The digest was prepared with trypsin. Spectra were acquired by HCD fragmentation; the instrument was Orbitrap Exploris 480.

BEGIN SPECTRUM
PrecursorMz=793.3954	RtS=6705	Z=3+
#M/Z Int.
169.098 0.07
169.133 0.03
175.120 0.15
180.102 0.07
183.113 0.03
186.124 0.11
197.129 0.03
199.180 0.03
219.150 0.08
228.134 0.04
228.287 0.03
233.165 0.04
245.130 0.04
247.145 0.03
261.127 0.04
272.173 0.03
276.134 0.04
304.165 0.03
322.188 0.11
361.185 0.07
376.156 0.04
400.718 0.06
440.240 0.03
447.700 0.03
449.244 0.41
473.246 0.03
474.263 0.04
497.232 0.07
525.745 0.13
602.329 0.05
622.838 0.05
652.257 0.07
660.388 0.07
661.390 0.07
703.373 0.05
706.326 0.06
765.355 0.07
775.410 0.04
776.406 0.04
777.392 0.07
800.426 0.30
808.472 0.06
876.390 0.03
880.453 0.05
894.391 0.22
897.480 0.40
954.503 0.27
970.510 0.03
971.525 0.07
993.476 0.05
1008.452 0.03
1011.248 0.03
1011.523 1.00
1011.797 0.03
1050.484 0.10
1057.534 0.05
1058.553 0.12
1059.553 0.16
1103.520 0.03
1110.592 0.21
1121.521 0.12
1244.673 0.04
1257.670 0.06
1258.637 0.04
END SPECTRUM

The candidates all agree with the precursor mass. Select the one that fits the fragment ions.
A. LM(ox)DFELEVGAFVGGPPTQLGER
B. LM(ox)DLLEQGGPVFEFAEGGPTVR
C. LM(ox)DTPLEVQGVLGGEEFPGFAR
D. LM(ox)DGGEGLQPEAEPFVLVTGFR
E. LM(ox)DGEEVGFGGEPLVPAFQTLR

A (LM(ox)DFELEVGAFVGGPPTQLGER). b and y ions matched: 22 for A, 4 for B, 3 for C, 4 for D and 3 for E.

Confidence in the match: 99%
Fragment matches:
mz,ion
175.12,y1
197.13,b2-CH4SO
219.15,int(FV-CO)
228.13,int(VGA)
247.15,int(FV)
261.13,b2
276.13,int(GAF)
304.17,y2
361.19,y3
376.16,b3
400.72,y7++
440.24,y8-H2O++
449.24,y8++
474.26,y4
602.33,y5
652.26,b5
703.37,y6
765.36,b6
800.43,y7
876.39,b7-H2O
880.45,y8-NH3
894.39,b7
897.48,y8
954.50,y9
993.48,b8
1011.52,y10
1050.48,b9
1103.52,b10-H2O
1110.59,y11
1121.52,b10
1257.67,y12